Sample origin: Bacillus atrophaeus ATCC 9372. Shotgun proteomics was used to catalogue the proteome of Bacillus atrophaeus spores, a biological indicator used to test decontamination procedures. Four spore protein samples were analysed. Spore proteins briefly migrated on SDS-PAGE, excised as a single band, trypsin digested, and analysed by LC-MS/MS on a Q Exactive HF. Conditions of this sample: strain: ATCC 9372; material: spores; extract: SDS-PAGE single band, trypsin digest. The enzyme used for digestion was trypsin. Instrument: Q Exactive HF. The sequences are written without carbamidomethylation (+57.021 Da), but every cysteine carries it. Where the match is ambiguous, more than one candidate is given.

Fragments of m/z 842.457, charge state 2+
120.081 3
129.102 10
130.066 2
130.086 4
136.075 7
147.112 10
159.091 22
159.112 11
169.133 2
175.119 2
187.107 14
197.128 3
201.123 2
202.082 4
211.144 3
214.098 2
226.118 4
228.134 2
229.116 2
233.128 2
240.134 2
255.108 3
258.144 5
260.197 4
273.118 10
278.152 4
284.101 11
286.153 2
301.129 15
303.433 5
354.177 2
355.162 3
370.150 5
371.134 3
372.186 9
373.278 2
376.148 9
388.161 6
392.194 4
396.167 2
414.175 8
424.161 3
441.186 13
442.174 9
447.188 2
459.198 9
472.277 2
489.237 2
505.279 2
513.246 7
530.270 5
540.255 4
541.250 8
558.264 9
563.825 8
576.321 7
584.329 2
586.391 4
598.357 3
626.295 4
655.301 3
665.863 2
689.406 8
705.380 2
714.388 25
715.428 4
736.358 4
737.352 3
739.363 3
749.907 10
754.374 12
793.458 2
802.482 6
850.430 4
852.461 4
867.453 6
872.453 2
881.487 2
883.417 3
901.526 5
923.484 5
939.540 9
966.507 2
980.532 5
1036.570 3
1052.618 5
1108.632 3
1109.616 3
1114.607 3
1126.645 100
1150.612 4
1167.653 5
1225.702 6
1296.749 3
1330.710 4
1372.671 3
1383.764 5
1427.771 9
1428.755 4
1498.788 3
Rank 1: WNSAVPQSVENVILK
Match confidence: 99%
Backbone bonds with an ion: 10 of 14
Protein: non-specific serine/threonine protein kinase (BATR1942_05680, A0ABM5LW62)
Species: Bacillus atrophaeus
Order taken from the database: W1-N2, P6-Q7, S8-V9, N11-V12
Identified fragments: y1-H2O = 129.10, y1-NH3 = 130.09, y1 = 147.11, immonium W = 159.09, int SV-CO = 159.11, int VP-CO = 169.13, int SV = 187.11, int VP = 197.13, int VE-CO = 201.12, int NS = 202.08, int PQ = 226.12, int VE = 229.12, int SAV-H2O = 240.13, int NSA-H2O = 255.11, int SAV = 258.14, y2 = 260.20, int NSA = 273.12, b2-NH3 = 284.10, b2 = 301.13, b3-H2O = 370.15, b3-NH3 = 371.13, int NSAV = 372.19, y3 = 373.28, b3 = 388.16, b4-H2O = 441.19, b4-NH3 = 442.17, b4 = 459.20, a5 = 530.27, b5-H2O = 540.26, b5 = 558.26, y10++ = 563.83, y5 = 586.39, int PQSVEN = 655.30, y6 = 715.43, y8 = 901.53, y10-H2O = 1108.63, y10-NH3 = 1109.62, y10 = 1126.65, y11 = 1225.70, y12 = 1296.75, y13 = 1383.76